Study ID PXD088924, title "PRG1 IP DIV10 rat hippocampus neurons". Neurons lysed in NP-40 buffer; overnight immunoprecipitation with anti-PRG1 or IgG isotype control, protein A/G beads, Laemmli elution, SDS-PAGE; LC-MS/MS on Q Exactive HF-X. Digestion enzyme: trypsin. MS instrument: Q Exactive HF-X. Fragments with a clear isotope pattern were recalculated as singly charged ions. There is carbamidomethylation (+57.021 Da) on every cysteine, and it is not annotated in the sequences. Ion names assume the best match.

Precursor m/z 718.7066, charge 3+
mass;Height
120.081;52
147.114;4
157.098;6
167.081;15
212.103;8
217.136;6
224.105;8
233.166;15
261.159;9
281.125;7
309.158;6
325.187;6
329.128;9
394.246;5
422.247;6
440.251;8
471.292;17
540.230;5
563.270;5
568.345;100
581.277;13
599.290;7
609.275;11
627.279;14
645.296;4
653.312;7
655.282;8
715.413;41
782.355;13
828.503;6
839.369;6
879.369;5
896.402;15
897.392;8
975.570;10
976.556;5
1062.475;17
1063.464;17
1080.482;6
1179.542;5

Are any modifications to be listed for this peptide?
None to report.

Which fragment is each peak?
* 147.114 = y1
* 471.292 = y4
* 568.345 = y5
* 715.413 = y6
* 828.503 = y7
* 975.570 = y8
* 329.128 = b3
* 540.230 = b5
* 653.312 = b6
* 782.355 = b7
* 839.369 = b8
* 896.402 = b9
* 1080.482 = b11
* 1179.542 = b12
* 879.369 = b9-NH3
* 1062.475 = b11-H2O
* 1063.464 = b11-NH3
* 212.103 = internal PN
* 233.166 = internal FI-CO
* 261.159 = internal FI
* 309.158 = internal PPN
* 325.187 = internal PNL
* 120.081 = immonium F

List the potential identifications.
CPAPNLEGGPSVFIFPPNIK (prob. 0.99)

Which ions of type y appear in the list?
y1, y4, y5, y6, y7 and y8.

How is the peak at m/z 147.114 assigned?
m/z 147.114 represents y1, namely the last residue (K), charge 1+.

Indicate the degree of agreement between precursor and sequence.
Using the theoretical m/z of 718.7066, one obtains an error of 0.0 ppm.

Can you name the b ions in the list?
b3, b5, b6, b7, b8, b9, b11 and b12.